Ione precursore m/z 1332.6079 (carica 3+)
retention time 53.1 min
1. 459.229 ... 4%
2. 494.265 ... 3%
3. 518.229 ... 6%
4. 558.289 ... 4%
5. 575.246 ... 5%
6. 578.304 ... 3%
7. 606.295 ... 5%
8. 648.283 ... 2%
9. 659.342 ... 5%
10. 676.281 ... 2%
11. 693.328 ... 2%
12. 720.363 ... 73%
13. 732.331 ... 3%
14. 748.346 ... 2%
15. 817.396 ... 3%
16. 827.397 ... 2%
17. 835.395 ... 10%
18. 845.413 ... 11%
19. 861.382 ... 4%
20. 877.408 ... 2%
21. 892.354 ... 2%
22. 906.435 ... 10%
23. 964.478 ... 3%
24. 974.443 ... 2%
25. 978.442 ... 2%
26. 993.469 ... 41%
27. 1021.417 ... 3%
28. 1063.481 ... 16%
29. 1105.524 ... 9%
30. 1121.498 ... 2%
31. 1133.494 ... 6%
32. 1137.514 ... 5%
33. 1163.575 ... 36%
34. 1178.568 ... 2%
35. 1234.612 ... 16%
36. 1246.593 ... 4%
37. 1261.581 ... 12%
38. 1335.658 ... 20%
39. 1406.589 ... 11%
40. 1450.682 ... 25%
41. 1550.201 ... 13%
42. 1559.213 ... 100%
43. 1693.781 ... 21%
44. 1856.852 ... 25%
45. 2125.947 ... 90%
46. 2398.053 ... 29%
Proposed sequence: [Formyl]-YLGPFSGEPPSYLTGEFPGDYGWDTAGLSADPETFAR - very low; YLGPFS[Formyl]GEPPSYLTGEFPGDYGWDTAGLSADPETFAR - very low
Assignments, taking the likeliest candidate: 835.40 y7; 906.44 y8; 993.47 y9; 1163.58 y11; 1234.61 y12; 1335.66 y13; 1450.68 y14; 1693.78 y16; 1856.85 y17; 2125.95 y20; 1063.48 y20^2; 1559.21 y29^2; 459.23 b4; 606.30 b5; 693.33 b6; 1550.20 y29-H2O^2; 732.33 b7-H2O; 861.38 b8-H2O; 518.23 internal-PFSGE; 659.34 internal-PPSYLT

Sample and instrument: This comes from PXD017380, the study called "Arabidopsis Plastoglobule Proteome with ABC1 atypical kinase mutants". The biological source of the sample is Arabidopsis thaliana. The study asks how loss of ABC1 atypical kinases changes the protein composition of chloroplast plastoglobules and thylakoids in Arabidopsis. Wild type and null mutants abc1k1, abc1k3 and abc1k6 were grown on soil, and plastoglobule and thylakoid proteins were separated on two gels (biological replicates). Each lane was cut into gel slices and analysed by label-free LC-MS/MS. The proteins underwent trypsin digestion. The instrument was Q Exactive.